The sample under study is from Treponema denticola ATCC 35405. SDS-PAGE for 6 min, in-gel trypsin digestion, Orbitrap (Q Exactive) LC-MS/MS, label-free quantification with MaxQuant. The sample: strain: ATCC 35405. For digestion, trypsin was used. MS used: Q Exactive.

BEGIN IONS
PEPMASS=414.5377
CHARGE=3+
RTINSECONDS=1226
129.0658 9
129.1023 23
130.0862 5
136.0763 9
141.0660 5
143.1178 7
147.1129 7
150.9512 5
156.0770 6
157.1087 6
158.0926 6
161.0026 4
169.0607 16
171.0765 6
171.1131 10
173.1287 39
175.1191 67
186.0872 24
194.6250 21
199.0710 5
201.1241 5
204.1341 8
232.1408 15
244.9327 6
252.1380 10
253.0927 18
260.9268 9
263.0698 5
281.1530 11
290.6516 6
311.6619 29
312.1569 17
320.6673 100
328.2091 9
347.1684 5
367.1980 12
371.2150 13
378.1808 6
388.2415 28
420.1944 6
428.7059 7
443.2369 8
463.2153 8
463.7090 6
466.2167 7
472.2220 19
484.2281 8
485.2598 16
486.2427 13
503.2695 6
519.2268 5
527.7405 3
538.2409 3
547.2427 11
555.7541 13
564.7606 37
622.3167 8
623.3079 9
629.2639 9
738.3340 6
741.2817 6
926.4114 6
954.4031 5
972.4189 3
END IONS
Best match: IGQSTDHDGRR - 99%
PTMs: none
Chemical formula: C48H80N20O19
Monoisotopic mass: 1240.5909 Da
Intensity explained: 65%
Bonds covered: 9 of 10
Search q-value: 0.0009
Organism: Treponema denticola
Termini: one end was not made by the enzyme
Order taken from the database: G9-R10
Ion assignments: 320.6673 [y5++], 175.1191 [y1], 564.7606 [y10++], 311.6619 [y5-H2O++], 388.2415 [y3], 186.0872 [internal GQ], 194.6250 [y3++], 472.2220 [y8++], 253.0927 [internal DH], 312.1569 [y5-NH3++], 485.2598 [y4-H2O], 486.2427 [y4-NH3], 555.7541 [y10-H2O++], 371.2150 [y3-NH3], 171.1131 [b2], 252.1380 [y4++], 623.3079 [y5-NH3], 463.2153 [y8-H2O++], 622.3167 [y5-H2O], 466.2167 [internal HDGR], 143.1178 [a2], 428.7059 [y7++], 420.1944 [y7-NH3++], 926.4114 [y8-NH3], 503.2695 [y4], 157.1087 [y1-H2O], 463.7090 [y8-NH3++], 378.1808 [y6++], 158.0926 [y1-NH3], 738.3340 [y6-NH3], 527.7405 [y9-NH3++]